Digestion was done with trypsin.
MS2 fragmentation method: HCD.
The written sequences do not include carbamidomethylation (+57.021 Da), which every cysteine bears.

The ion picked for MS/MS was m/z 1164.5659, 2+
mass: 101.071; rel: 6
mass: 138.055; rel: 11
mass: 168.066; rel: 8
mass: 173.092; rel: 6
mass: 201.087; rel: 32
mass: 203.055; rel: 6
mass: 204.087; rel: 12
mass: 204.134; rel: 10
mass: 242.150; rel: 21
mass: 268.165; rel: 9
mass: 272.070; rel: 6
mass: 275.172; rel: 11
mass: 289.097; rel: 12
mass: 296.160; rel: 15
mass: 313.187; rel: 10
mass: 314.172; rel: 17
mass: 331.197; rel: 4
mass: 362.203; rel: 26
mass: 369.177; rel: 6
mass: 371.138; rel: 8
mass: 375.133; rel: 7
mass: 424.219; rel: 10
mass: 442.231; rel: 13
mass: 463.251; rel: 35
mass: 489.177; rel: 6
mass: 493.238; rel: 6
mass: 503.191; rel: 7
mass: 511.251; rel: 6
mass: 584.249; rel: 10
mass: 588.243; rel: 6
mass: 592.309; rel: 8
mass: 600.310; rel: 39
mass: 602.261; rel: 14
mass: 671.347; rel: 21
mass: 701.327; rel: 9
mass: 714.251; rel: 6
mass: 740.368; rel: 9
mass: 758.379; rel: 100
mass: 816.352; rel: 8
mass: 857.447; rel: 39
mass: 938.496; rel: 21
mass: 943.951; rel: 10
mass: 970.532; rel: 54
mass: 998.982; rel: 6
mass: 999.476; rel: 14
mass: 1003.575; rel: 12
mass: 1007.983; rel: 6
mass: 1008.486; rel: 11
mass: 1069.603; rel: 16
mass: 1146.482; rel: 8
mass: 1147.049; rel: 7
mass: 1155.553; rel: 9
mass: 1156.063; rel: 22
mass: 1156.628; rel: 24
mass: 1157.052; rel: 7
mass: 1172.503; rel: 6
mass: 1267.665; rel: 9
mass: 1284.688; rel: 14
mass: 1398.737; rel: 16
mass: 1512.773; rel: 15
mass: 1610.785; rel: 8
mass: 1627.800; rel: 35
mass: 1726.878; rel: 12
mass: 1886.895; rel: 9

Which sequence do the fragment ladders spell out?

Neutral mass 2327.117 Da (precursor m/z 1164.5659, 2+).

y series | from C-terminus | start H2O + H+ (19.018):
y2 204.134: +185.116 = a gap that could be G + K
y3 275.172: +71.038 = A
y4 362.203: +87.031 = S
y5 463.251: +101.048 = T
y6 600.310: +137.059 = H
y7 671.347: +71.037 = A
y8 758.379: +87.032 = S
y9 857.447: +99.068 = V
y10 970.532: +113.085 = L/I
y11 1069.603: +99.071 = V
y12 1156.628: +87.025 = S
y13 1284.688: +128.060 = Q
y14 1398.737: +114.049 = N
y15 1512.773: +114.036 = N
y16 1627.800: +115.027 = D
y17 1726.878: +99.078 = V
y18 1886.895: +160.017 = C(+57.02)
Beyond the last y ion, up to the whole peptide (MH+): 441.23 = a gap of unknown composition

b ladder, starting at 1.007 for a proton, read from the N-terminus:
b2 201.087: +200.080 = a gap that could be A + E
b3 314.172: +113.085 = L/I
b4 442.231: +128.059 = Q
b5 602.261: +160.030 = C(+57.02)
b6 701.327: +99.066 = V
b7 816.352: +115.025 = D
b 1172.503: +356.151 = a gap of unknown composition

Partial sequence: {200.080}LQCVDNNQSVLVSAHTSA{185.116}. Read L as L or I.

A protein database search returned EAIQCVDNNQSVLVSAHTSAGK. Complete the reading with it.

The gap of 200.080 is EA, calculated 200.080.
The gap of 185.116 is GK, calculated 185.116.
The peptide's calculated mass is 2327.118 Da.

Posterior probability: 99%
Annotated peaks: immonium Q at 101.071, a2 at 173.092, b2 at 201.087, y2 at 204.134, internal-IQ at 242.150, y3 at 275.172, internal-QC at 289.097, b3-18 at 296.160, internal-AIQ at 313.187, b3 at 314.172, y4 at 362.203, internal-CVD at 375.133, b4-18 at 424.219, b4 at 442.231, y5 at 463.251, internal-CVDN at 489.177, internal-QCVD at 503.191, b5-18 at 584.249, y6 at 600.310, b5 at 602.261, y7 at 671.347, b6 at 701.327, y8-18 at 740.368, y8 at 758.379, b7 at 816.352, y9 at 857.447, y18^2 at 943.951, y10 at 970.532, y19-18^2 at 998.982, y19-17^2 at 999.476, y19^2 at 1007.983, y19^2+i at 1008.486, y11 at 1069.603, precursor-18^2 at 1155.553, precursor-17^2 at 1156.063, y12 at 1156.628, b10 at 1172.503, y13-17 at 1267.665, y13 at 1284.688, y14 at 1398.737, y15 at 1512.773, y16-17 at 1610.785, y16 at 1627.800, y17 at 1726.878, y18 at 1886.895